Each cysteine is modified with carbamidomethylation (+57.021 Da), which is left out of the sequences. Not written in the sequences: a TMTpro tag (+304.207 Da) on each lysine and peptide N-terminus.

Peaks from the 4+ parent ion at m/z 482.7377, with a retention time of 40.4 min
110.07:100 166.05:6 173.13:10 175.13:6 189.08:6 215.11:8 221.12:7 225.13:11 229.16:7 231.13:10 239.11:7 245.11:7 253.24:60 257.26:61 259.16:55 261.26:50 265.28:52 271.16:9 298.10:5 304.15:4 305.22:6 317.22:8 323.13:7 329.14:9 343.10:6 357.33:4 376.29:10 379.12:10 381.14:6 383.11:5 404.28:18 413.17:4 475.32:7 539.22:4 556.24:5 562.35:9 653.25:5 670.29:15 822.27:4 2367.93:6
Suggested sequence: VASLSAQCHNHDER (0.90)
Precursor error: -3.8 ppm
Backbone bonds with an ion: 6 of 13
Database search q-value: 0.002
Observed mass: 1926.922 Da
Order not fixed by the main ion series: L4-Q7, C8-H9, H11-R14
Fragment matches:
immonium H	110.07
b1	404.28
y5	670.29
a1	376.29
b3	562.35
b2	475.32
y7(3+)	323.13
y4	556.24
y4-NH3	539.22

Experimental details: organism=Cricetulus griseus. Sample conditions: run type: fraction series; strain: CHO-K1 GS; material: cells; extract: tryptic peptides, high pH reversed-phase fraction; fraction: fraction 3. The protein sample was treated with trypsin for digestion. The instrument was timsTOF Pro.